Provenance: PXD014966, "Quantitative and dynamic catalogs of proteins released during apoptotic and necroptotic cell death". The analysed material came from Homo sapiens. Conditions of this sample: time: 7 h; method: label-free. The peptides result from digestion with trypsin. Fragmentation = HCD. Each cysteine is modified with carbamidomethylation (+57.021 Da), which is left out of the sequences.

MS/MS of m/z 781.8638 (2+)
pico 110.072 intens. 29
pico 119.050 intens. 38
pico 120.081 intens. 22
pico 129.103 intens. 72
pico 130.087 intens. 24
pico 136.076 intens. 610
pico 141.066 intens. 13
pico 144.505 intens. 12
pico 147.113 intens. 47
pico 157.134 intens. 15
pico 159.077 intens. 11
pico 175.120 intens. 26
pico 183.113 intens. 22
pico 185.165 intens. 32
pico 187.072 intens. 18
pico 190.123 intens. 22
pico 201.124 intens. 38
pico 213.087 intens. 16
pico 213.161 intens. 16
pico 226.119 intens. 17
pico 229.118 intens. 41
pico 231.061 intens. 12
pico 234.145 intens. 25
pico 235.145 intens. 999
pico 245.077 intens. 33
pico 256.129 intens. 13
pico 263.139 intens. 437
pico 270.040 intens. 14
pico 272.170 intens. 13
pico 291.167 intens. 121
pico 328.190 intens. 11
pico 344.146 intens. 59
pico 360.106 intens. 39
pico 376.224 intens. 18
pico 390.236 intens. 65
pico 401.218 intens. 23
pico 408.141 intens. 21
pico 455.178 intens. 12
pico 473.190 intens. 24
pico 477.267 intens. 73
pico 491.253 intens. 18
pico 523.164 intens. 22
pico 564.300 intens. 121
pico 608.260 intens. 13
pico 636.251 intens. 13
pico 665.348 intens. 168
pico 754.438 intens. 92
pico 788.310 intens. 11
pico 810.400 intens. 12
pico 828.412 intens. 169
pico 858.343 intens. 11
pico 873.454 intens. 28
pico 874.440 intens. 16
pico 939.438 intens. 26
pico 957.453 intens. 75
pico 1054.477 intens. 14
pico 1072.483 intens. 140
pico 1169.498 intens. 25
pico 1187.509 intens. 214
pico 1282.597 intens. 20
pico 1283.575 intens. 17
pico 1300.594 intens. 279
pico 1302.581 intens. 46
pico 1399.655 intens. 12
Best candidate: YVLDDEYTSSVGSK
Confidence: very strong
Chemical formula: C68H103N15O27
Monoisotopic mass: 1561.7148 Da
Explained intensity: 88%
Cleavages seen: 13 of 13
Assignments: y1-H2O = 129.103 | y1-NH3 = 130.087 | immonium Y = 136.076 | y1 = 147.113 | internal-VL-CO = 185.165 | internal-LD-CO = 201.124 | internal-VL = 213.161 | internal-LD = 229.118 | internal-DD = 231.061 | y2 = 234.145 | a2 = 235.145 | internal-DE = 245.077 | b2 = 263.139 | y3 = 291.167 | internal-VLD = 328.190 | internal-LDD = 344.146 | internal-DDE = 360.106 | b3 = 376.224 | y4 = 390.236 | internal-DEY = 408.141 | internal-LDDE = 473.190 | y5 = 477.267 | b4 = 491.253 | internal-DDEY = 523.164 | y6 = 564.300 | y7 = 665.348 | y8-H2O = 810.400 | y8 = 828.412 | y9-H2O = 939.438 | y9 = 957.453 | y10-H2O = 1054.477 | y10 = 1072.483 | y11-H2O = 1169.498 | y11 = 1187.509 | y12-NH3 = 1283.575 | y12 = 1300.594 | y13 = 1399.655